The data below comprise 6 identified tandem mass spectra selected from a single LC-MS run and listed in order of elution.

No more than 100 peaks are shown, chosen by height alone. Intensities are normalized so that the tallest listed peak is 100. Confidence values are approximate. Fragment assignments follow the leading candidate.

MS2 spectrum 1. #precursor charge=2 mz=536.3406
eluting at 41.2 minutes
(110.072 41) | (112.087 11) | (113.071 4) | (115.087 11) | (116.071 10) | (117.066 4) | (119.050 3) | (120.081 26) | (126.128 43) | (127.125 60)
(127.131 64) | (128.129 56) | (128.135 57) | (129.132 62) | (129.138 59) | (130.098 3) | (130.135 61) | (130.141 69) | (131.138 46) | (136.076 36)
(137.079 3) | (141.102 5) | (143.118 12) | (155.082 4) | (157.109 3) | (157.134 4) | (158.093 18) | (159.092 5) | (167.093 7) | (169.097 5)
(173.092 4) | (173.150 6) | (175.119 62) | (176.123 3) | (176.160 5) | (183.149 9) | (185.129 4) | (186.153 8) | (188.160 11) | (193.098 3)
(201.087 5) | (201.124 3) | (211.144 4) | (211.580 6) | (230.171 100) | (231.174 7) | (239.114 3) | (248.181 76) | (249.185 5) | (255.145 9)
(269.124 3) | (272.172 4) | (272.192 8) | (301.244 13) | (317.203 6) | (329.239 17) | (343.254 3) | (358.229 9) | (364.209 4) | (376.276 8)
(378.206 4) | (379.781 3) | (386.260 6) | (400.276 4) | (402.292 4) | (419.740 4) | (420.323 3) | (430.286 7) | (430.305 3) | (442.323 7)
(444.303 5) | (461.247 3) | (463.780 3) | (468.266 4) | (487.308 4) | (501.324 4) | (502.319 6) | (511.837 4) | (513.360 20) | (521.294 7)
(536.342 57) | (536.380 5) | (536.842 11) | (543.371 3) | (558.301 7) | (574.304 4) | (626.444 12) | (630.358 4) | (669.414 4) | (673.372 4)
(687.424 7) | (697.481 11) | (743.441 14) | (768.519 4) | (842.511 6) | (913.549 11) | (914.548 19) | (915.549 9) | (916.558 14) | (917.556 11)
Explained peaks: 175.119 is y1 +R; 630.358 is y6; 743.441 is y7 +I; 329.239 is b1 +[TMT6plex]-V; 442.323 is b2 +I; 513.360 is b3 +A; 626.444 is b4 +I; 697.481 is b5 +A; 768.519 is b6 +A; 157.109 is y1-H2O; 158.093 is y1-NH3; 301.244 is a1; 536.342 is parent++; 112.087 is R-NH3 immonium; 230.171 is intact tag; 126.128 is tag reporter; 127.125 is tag reporter; 127.131 is tag reporter; 128.129 is tag reporter; 128.135 is tag reporter; 129.132 is tag reporter; 129.138 is tag reporter; 130.135 is tag reporter; 130.141 is tag reporter; 131.138 is tag reporter; 176.123 is y1 M+1; 231.174 is intact tag M+1; 536.842 is parent++ M+1
First choice: [TMT6plex]-VIAIAAER
Confidence in the match: 0.99
Runners-up: none in contention
Intensity explained: 62%; Measured neutral mass: 1070.667 Da

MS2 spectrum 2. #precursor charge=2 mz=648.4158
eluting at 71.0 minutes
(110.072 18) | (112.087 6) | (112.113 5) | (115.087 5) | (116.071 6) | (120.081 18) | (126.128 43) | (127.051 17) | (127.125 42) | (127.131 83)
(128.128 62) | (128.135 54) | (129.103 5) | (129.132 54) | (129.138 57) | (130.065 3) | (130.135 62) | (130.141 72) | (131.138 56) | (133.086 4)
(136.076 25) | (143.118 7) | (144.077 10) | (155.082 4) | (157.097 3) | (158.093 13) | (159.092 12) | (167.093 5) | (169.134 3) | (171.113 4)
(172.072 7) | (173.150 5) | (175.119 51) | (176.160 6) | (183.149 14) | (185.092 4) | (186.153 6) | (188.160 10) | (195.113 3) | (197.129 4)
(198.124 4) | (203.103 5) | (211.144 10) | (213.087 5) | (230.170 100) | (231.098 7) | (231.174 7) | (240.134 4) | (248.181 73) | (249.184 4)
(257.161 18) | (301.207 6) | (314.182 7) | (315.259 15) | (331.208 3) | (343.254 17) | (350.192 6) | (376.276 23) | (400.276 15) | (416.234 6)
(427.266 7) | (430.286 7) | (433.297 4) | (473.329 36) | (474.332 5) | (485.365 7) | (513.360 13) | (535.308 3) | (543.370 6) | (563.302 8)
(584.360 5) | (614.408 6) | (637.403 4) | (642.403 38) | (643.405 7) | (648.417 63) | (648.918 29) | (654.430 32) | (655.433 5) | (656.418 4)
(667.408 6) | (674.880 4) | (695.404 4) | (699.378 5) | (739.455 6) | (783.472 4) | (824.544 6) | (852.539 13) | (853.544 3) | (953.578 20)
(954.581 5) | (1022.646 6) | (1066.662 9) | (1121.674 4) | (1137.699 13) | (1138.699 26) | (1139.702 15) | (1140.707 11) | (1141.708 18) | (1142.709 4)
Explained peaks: 175.119 is y1 +R; 331.208 is y3 +GV; 654.430 is y6 +PIL; 783.472 is y7 +E; 953.578 is y9 +GI; 343.254 is b1 +[TMT6plex]-L; 400.276 is b2 +G; 513.360 is b3 +I; 642.403 is b4 +E; 739.455 is b5 +P; 852.539 is b6 +I; 1022.646 is b8 +LG; 158.093 is y1-NH3; 257.161 is y2-NH3; 314.182 is y3-NH3; 427.266 is y4-NH3; 637.403 is y6-NH3; 315.259 is a1; 485.365 is a3; 614.408 is a4; 824.544 is a6; 648.417 is parent++; 112.087 is R-NH3 immonium; 230.170 is intact tag; 126.128 is tag reporter; 127.125 is tag reporter; 127.131 is tag reporter; 128.128 is tag reporter; 128.135 is tag reporter; 129.132 is tag reporter; 129.138 is tag reporter; 130.135 is tag reporter; 130.141 is tag reporter; 131.138 is tag reporter; 231.174 is intact tag M+1; 643.405 is b4 M+1; 648.918 is parent++ M+1; 655.433 is y6 M+1; 853.544 is b6 M+1; 954.581 is y9 M+1
First choice: [TMT6plex]-LGIEPILGVR
Confidence in the match: 0.99
Runners-up: none in contention
Intensity explained: 66%; Measured neutral mass: 1294.817 Da

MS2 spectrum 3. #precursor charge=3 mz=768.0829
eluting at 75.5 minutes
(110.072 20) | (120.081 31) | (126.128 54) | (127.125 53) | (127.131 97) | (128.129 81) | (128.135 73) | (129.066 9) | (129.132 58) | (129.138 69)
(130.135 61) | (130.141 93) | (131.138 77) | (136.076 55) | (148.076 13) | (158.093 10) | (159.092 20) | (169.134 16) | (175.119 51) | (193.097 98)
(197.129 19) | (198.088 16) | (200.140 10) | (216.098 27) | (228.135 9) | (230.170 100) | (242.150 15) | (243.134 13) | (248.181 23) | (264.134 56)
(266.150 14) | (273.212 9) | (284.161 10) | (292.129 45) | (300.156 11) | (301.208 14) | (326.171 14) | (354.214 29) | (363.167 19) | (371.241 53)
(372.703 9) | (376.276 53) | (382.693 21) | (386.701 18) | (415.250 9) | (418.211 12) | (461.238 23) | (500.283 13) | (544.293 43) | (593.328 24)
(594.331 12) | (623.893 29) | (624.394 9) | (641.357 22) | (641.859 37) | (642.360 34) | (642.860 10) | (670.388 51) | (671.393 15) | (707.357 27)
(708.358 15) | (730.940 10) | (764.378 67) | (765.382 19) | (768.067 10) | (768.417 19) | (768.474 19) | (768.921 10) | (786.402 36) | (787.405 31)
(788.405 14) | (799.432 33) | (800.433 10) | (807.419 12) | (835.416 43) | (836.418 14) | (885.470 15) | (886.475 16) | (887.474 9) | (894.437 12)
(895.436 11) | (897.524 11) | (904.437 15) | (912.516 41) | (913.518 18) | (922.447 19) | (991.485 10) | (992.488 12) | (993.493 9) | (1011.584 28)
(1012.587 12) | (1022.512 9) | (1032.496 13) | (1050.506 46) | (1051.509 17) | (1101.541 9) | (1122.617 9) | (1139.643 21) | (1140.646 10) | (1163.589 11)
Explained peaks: 175.119 is y1 +R; 371.241 is y3 +PV; 500.283 is y4 +E; 670.388 is y6 +GL; 799.432 is y7 +E; 912.516 is y8 +L; 1011.584 is y9 +V; 1139.643 is y10 +Q; 301.208 is b1 +[TMT6plex]-A; 415.250 is b2 +N; 544.293 is b3 +E; 707.357 is b4 +Y; 764.378 is b5 +G; 835.416 is b6 +A; 922.447 is b7 +S; 1050.506 is b8 +Q; 1163.589 is b9 +I; 158.093 is y1-NH3; 354.214 is y3-NH3; 1122.617 is y10-NH3; 904.437 is b7-H2O; 1032.496 is b8-H2O; 273.212 is a1; 807.419 is a6; 1022.512 is a8; 198.088 is GAS-H2O internal; 216.098 is GAS internal; 292.129 is YGA internal; 300.156 is LEG internal; 326.171 is EPV internal; 136.076 is Y immonium; 230.170 is intact tag; 126.128 is tag reporter; 127.125 is tag reporter; 127.131 is tag reporter; 128.129 is tag reporter; 128.135 is tag reporter; 129.132 is tag reporter; 129.138 is tag reporter; 130.135 is tag reporter; 130.141 is tag reporter; 131.138 is tag reporter; 671.393 is y6 M+1; 708.358 is b4 M+1; 765.382 is b5 M+1; 800.433 is y7 M+1; 836.418 is b6 M+1; 913.518 is y8 M+1; 1012.587 is y9 M+1; 1051.509 is b8 M+1; 1140.646 is y10 M+1
First choice: [TMT6plex]-ANEYGASQIQVLEGLEPVR
Confidence in the match: 0.99
Runners-up: none in contention
Intensity explained: 65%; Measured neutral mass: 2301.227 Da

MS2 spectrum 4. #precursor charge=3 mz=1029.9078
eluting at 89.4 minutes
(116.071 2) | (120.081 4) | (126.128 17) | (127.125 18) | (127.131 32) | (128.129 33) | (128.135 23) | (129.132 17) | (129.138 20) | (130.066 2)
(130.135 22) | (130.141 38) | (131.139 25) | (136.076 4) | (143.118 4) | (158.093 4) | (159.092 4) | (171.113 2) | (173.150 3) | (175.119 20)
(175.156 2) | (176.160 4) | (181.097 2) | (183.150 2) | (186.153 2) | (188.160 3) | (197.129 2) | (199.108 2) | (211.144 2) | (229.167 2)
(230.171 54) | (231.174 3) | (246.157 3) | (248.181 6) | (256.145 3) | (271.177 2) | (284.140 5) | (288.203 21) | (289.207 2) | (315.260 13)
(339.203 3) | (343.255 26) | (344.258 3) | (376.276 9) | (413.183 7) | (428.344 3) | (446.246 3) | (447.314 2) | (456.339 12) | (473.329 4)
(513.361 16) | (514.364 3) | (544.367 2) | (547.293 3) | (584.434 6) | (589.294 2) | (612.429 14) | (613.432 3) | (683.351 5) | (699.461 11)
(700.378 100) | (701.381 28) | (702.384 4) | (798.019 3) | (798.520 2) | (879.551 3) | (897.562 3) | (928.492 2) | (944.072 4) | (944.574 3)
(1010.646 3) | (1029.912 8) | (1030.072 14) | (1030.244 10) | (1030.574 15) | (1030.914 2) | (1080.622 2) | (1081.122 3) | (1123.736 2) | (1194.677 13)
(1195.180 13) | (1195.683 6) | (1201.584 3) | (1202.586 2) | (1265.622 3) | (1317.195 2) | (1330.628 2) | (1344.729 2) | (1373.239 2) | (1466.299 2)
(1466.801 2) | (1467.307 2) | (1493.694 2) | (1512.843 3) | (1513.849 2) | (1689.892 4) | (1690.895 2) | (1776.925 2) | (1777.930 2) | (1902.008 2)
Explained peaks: 175.119 is y1 +R; 288.203 is y2 +I; 700.378 is y5 +PWE; 928.492 is y7 +ID; 1201.584 is y10 +SGE; 1330.628 is y11 +E; 1493.694 is y12 +Y; 1373.239 is y22++; 343.255 is b1 +[TMT6plex]-L; 456.339 is b2 +L; 513.361 is b3 +G; 612.429 is b4 +V; 699.461 is b5 +S; 897.562 is b7 +PT; 1010.646 is b8 +L; 1123.736 is b9 +I; 798.019 is b11++ +NK[TMT6plex]; 879.551 is b12++ +Y; 944.072 is b13++ +E; 1080.622 is b16++ +SGE; 1194.677 is b18++ +ID; 158.093 is y1-NH3; 271.177 is y2-NH3; 683.351 is y5-NH3; 315.260 is a1; 428.344 is a2; 584.434 is a4; 1029.912 is parent+++; 143.118 is LG-CO internal; 171.113 is LG internal; 181.097 is PT-H2O internal; 199.108 is PT internal; 256.145 is PW-CO internal; 284.140 is PW internal; 413.183 is PWE internal; 136.076 is Y immonium; 159.092 is W immonium; 230.171 is intact tag; 126.128 is tag reporter; 127.125 is tag reporter; 127.131 is tag reporter; 128.129 is tag reporter; 128.135 is tag reporter; 129.132 is tag reporter; 129.138 is tag reporter; 130.135 is tag reporter; 130.141 is tag reporter; 131.139 is tag reporter; 231.174 is intact tag M+1; 289.207 is y2 M+1; 344.258 is b1 M+1; 514.364 is b3 M+1; 613.432 is b4 M+1; 701.381 is y5 M+1; 702.384 is y5 M+2; 798.520 is b11++ M+1; 944.574 is b13++ M+1; 1030.244 is parent+++ M+1; 1030.574 is parent+++ M+2; 1030.914 is parent+++ M+3; 1081.122 is b16++ M+1; 1195.180 is b18++ M+1; 1195.683 is b18++ M+2; 1202.586 is y10 M+1
First choice: [TMT6plex]-LLGVSPTLINK[TMT6plex]YESGEIDPWEIR
Confidence in the match: 0.99
Runners-up: none in contention
Intensity explained: 87%; Measured neutral mass: 3086.702 Da

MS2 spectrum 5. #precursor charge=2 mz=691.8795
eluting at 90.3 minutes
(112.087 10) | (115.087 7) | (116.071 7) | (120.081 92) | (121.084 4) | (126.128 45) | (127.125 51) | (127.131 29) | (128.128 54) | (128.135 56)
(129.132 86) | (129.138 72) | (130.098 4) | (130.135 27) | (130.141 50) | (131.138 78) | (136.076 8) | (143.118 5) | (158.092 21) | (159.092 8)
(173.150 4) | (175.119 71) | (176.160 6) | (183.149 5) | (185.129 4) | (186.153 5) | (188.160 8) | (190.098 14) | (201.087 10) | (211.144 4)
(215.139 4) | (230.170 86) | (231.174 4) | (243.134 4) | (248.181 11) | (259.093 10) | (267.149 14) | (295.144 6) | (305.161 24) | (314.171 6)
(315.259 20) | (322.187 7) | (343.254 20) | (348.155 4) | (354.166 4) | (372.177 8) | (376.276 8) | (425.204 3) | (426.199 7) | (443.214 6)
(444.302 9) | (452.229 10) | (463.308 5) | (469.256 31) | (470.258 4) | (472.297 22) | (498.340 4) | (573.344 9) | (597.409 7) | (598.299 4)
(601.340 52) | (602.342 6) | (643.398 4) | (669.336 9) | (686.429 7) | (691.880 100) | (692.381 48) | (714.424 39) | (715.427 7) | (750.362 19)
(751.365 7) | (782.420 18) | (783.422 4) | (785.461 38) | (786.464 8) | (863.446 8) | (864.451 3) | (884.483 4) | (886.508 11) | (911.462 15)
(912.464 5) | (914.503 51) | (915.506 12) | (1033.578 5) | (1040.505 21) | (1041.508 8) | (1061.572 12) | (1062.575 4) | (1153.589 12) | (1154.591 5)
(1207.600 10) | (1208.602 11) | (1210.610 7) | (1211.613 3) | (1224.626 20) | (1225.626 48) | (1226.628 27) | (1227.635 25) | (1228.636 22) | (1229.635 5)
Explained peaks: 175.119 is y1 +R; 322.187 is y2 +F; 469.256 is y3 +F; 598.299 is y4 +E; 669.336 is y5 +A; 782.420 is y6 +I; 911.462 is y7 +E; 1040.505 is y8 +E; 343.254 is b1 +[TMT6plex]-L; 472.297 is b2 +E; 601.340 is b3 +E; 714.424 is b4 +I; 785.461 is b5 +A; 914.503 is b6 +E; 1061.572 is b7 +F; 158.092 is y1-NH3; 305.161 is y2-NH3; 452.229 is y3-NH3; 315.259 is a1; 444.302 is a2; 573.344 is a3; 686.429 is a4; 886.508 is a6; 1033.578 is a7; 691.880 is parent++; 185.129 is IA internal; 201.087 is AE internal; 215.139 is EI-CO internal; 243.134 is EI internal; 259.093 is EE internal; 267.149 is FF-CO internal; 295.144 is FF internal; 314.171 is EIA internal; 348.155 is AEF internal; 354.166 is EEI-H2O internal; 372.177 is EEI internal; 443.214 is EEIA internal; 112.087 is R-NH3 immonium; 120.081 is F immonium; 230.170 is intact tag; 126.128 is tag reporter; 127.125 is tag reporter; 127.131 is tag reporter; 128.128 is tag reporter; 128.135 is tag reporter; 129.132 is tag reporter; 129.138 is tag reporter; 130.135 is tag reporter; 130.141 is tag reporter; 131.138 is tag reporter; 121.084 is F immonium M+1; 231.174 is intact tag M+1; 470.258 is y3 M+1; 602.342 is b3 M+1; 692.381 is parent++ M+1; 715.427 is b4 M+1; 783.422 is y6 M+1; 786.464 is b5 M+1; 912.464 is y7 M+1; 915.506 is b6 M+1; 1041.508 is y8 M+1; 1062.575 is b7 M+1
First choice: [TMT6plex]-LEEIAEFFR
Confidence in the match: 0.99
Runners-up: none in contention
Intensity explained: 81%; Measured neutral mass: 1381.744 Da

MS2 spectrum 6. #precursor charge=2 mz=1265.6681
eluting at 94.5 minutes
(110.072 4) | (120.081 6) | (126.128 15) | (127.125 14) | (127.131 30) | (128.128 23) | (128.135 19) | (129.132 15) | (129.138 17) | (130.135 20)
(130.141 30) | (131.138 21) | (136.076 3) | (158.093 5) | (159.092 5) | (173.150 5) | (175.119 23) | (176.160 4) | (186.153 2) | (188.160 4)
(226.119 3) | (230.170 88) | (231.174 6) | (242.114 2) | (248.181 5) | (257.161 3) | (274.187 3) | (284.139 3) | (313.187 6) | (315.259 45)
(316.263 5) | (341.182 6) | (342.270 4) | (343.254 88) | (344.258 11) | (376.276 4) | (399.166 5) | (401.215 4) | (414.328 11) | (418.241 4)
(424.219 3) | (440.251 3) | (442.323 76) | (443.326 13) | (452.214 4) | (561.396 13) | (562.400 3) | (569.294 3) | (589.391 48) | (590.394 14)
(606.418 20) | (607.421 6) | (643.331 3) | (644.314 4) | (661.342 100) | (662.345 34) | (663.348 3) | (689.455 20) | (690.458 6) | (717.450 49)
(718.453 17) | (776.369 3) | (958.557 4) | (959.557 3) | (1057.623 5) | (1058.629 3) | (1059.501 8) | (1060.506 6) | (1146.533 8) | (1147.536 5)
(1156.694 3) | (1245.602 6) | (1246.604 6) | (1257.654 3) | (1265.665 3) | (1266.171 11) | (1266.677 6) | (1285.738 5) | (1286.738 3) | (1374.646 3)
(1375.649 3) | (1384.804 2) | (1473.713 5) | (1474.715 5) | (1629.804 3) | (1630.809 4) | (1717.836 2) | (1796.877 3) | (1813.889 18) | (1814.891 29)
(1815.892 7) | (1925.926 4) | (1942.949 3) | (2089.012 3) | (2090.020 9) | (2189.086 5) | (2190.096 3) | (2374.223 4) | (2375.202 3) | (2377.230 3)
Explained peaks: 175.119 is y1 +R; 274.187 is y2 +V; 418.241 is y4 +GS; 661.342 is y6 +GW; 776.369 is y7 +D; 1059.501 is y9 +PW; 1146.533 is y10 +S; 1245.602 is y11 +V; 1374.646 is y12 +E; 1473.713 is y13 +V; 1629.804 is y15 +GV; 1813.889 is y17 +PS; 2089.012 is y19 +FQ; 343.254 is b1 +[TMT6plex]-I; 442.323 is b2 +V; 589.391 is b3 +F; 717.450 is b4 +Q; 958.557 is b7 +PSG; 1057.623 is b8 +V; 1156.694 is b9 +V; 1285.738 is b10 +E; 1384.804 is b11 +V; 158.093 is y1-NH3; 257.161 is y2-NH3; 401.215 is y4-NH3; 643.331 is y6-H2O; 644.314 is y6-NH3; 315.259 is a1; 414.328 is a2; 561.396 is a3; 689.455 is a4; 1265.665 is parent++; 226.119 is QP internal; 242.114 is PSG internal; 284.139 is PW internal; 341.182 is PSGV internal; 399.166 is PWD internal; 440.251 is PSGVV internal; 569.294 is PSGVVE internal; 120.081 is F immonium; 159.092 is W immonium; 230.170 is intact tag; 126.128 is tag reporter; 127.125 is tag reporter; 127.131 is tag reporter; 128.128 is tag reporter; 128.135 is tag reporter; 129.132 is tag reporter; 129.138 is tag reporter; 130.135 is tag reporter; 130.141 is tag reporter; 131.138 is tag reporter; 231.174 is intact tag M+1; 316.263 is a1 M+1; 344.258 is b1 M+1; 443.326 is b2 M+1; 562.400 is a3 M+1; 590.394 is b3 M+1; 662.345 is y6 M+1; 663.348 is y6 M+2; 690.458 is a4 M+1; 718.453 is b4 M+1; 959.557 is b7 M+1; 1058.629 is b8 M+1; 1060.506 is y9 M+1; 1147.536 is y10 M+1; 1246.604 is y11 M+1; 1286.738 is b10 M+1; 1375.649 is y12 M+1; 1474.715 is y13 M+1; 1630.809 is y15 M+1; 1814.891 is y17 M+1; 1815.892 is y17 M+2
First choice: [TMT6plex]-IVFQPSGVVEVSPWDGWGSVR
Confidence in the match: 0.99
Runners-up: none in contention
Intensity explained: 89%; Measured neutral mass: 2529.322 Da

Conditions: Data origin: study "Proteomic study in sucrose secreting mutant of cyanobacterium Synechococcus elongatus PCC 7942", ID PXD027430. Sample: Synechococcus elongatus PCC 7942 = FACHB-805. Experimental condition: strain: PCC 7942. Proteolysis: trypsin. Instrument | Q Exactive HF.